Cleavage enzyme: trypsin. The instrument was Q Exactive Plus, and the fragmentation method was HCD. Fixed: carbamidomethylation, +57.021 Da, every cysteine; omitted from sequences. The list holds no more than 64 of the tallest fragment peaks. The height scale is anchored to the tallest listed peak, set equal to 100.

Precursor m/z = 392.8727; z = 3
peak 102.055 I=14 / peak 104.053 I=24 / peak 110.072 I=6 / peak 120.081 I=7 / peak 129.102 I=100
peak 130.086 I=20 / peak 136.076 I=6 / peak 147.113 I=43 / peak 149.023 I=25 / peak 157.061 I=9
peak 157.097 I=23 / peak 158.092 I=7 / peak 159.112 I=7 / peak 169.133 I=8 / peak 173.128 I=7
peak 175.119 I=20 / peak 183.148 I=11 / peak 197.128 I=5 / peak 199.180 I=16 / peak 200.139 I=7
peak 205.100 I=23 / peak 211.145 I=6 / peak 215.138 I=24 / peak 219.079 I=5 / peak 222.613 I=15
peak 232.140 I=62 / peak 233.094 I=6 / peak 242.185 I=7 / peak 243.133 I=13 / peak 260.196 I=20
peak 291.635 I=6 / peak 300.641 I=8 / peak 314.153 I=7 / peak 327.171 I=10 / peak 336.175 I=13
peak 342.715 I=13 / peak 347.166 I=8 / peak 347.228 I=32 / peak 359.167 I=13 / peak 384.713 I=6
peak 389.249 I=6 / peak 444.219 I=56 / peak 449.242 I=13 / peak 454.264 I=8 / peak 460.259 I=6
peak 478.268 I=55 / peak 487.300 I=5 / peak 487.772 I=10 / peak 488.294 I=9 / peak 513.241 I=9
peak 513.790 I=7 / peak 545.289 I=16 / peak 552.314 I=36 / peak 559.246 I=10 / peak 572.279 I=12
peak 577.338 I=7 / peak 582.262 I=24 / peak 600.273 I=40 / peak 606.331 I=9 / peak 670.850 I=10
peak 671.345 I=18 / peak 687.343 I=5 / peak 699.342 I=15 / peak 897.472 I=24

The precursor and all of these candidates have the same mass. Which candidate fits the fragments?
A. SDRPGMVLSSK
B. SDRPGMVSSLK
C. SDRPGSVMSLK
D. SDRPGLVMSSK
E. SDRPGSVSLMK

C
b and y ions matched: 5 for A, 7 for B, 12 for C, 5 for D and 10 for E.

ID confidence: near certain, 99%
Fragment annotation:
mz,ion
147.11,y_1
260.20,y_2
347.23,y_3
478.27,y_4
577.34,y_5
487.77,y_9^2
545.29,y_10^2
359.17,b_3
513.24,b_5
600.27,b_6
300.64,b_6^2
699.34,b_7
129.10,y_1-H2O
130.09,y_1-NH3
242.19,y_2-H2O
460.26,y_4-H2O
582.26,b_6-H2O
291.64,b_6-H2O^2
572.28,a_6
671.35,a_7
104.05,Imm-M
Probable second peptide in the scan: ILENAKPLKDPDGR (4+), giving y_1 175.12, y_2 232.14, y_3 347.17, y_4 444.22, y_5 559.25, y_6 687.34, y_8 897.47